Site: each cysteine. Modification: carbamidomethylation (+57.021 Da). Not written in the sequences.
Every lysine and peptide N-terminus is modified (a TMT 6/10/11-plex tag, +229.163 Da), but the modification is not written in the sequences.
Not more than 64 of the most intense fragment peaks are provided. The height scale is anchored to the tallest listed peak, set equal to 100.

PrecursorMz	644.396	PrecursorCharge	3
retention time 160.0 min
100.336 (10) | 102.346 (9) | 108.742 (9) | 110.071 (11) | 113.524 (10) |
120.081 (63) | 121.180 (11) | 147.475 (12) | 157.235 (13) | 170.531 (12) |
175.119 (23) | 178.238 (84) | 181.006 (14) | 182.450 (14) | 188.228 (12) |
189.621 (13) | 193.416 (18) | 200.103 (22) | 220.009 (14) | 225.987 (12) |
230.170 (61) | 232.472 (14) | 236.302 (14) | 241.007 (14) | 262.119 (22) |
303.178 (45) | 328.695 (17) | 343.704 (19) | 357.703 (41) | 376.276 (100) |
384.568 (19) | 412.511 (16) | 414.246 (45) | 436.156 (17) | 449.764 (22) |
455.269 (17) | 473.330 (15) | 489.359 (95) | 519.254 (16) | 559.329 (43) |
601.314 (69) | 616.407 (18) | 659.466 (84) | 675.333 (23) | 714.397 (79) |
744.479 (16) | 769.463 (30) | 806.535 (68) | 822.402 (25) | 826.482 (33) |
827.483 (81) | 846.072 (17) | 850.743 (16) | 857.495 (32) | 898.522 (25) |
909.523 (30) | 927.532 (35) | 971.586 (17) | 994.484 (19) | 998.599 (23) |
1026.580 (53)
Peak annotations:
ion	m/z
y1 +K	376.276
y2 +L	489.359
y4 +GI	659.466
y5 +F	806.535
b3 +EQN	601.314
b4 +I	714.397
b5 +L	827.483
b6 +A	898.522
b7 +Q	1026.580
imm. F	120.081
tag ion	230.170
Likeliest peptide: EQNILAQVFGILK
Posterior probability: 99%
Modified residues: only the fixed ones; Formula: C84[13C]8H153N19[15N]2O23; Intensity explained: 43%; Bond coverage: 9 of 12; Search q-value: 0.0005; Source protein: Inositol 1,4,5-trisphosphate receptor (ITPR2, A0ABI7Z502); Order taken from the database: E1-N3, G10-I11

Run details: Derived from Felis catus. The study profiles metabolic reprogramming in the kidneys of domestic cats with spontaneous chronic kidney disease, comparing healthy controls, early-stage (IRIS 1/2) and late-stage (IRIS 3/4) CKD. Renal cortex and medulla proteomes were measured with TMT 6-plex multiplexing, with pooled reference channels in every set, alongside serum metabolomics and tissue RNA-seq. The proteins were cleaved with trypsin. The instrument was Orbitrap Fusion Lumos.